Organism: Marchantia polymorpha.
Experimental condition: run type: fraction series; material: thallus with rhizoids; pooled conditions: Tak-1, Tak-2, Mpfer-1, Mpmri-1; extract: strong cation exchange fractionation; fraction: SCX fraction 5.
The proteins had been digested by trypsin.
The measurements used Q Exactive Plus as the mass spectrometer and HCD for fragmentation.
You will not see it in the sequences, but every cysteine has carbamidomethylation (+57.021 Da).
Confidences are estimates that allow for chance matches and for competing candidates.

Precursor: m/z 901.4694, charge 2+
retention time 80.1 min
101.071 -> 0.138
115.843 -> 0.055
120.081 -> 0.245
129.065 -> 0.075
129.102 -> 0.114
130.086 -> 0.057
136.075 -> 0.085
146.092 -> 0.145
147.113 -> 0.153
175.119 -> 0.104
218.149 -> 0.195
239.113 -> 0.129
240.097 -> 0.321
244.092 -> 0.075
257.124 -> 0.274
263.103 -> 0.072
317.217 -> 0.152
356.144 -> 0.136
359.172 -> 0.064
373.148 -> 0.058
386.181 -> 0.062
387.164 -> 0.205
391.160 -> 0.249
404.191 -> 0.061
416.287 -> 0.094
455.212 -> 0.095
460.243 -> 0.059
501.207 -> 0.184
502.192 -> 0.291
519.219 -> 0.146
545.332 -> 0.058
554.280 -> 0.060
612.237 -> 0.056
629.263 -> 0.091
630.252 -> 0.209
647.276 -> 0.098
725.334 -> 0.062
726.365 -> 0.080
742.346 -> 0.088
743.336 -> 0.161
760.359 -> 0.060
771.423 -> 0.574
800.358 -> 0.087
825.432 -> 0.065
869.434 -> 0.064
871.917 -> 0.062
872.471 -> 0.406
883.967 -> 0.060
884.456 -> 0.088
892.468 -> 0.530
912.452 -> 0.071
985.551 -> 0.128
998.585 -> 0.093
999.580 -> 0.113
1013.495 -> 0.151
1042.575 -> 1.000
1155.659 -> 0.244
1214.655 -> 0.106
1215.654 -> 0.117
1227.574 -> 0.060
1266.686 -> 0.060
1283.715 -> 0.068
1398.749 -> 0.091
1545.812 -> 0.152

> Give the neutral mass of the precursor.
Multiplying (m/z − 1.00728) by 2 gives a neutral mass of 1800.924 Da.

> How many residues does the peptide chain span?
16 residues.

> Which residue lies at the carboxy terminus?
Lysine (K).

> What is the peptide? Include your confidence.
QQFDQIGLTPEEVVAK
How sure: 99%
Not ruled out: none found

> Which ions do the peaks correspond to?
147.113 y1, 218.149 y2, 317.217 y3, 416.287 y4, 545.332 y5, 771.423 y7, 872.471 y8, 985.551 y9, 1042.575 y10, 1155.659 y11, 1283.715 y12, 1398.749 y13, 1545.812 y14, 257.124 b2, 404.191 b3, 519.219 b4, 647.276 b5, 760.359 b6, 129.102 y1-H2O, 130.086 y1-NH3, 1266.686 y12-NH3, 239.113 b2-H2O, 240.097 b2-NH3, 386.181 b3-H2O, 387.164 b3-NH3, 501.207 b4-H2O, 502.192 b4-NH3, 629.263 b5-H2O, 630.252 b5-NH3, 742.346 b6-H2O, 743.336 b6-NH3, 800.358 b7-NH3, 912.452 b8-H2O, 1013.495 b9-H2O, 101.071 a1, 892.468 precursor-H2O++, 244.092 internal-DQ, 263.103 internal-FD, 356.144 internal-PEE, 391.160 internal-QFD, 455.212 internal-PEEV, 554.280 internal-PEEVV, 120.081 imm. F

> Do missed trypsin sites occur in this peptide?
None present.

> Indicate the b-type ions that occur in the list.
b2, b3, b4, b5 and b6.